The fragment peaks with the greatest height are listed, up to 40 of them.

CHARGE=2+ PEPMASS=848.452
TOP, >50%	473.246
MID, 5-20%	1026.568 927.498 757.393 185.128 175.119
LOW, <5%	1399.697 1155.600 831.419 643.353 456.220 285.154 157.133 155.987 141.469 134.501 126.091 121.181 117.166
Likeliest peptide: ALIDQEVK(ac)NGIPSNR
ID confidence: 0.99
Explained intensity: 90%
Backbone bonds with an ion: 8 of 14
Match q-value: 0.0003
Protein match: Acyl-protein thioesterase 1 (Lypla1, P97823)
Protein's organism: Mus musculus
Order not shown by the fragments: A1-L2, I3-Q5, G10-I11, P12-N14
Fragment ions:
126.09 imm(K(ac)-NH3)
157.13 a2
175.12 y1
185.13 b2
285.15 internal-K(ac)N
456.22 y4-NH3
473.25 y4
643.35 y6
757.39 y7
927.50 y8
1026.57 y9
1155.60 y10

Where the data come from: Biological source: Mus musculus. Experimental condition: genotype: PABPN1 knockdown (shRNA); extract: acetyl-lysine peptide enrichment. Proteolysis: trypsin. The instrument was Q Exactive.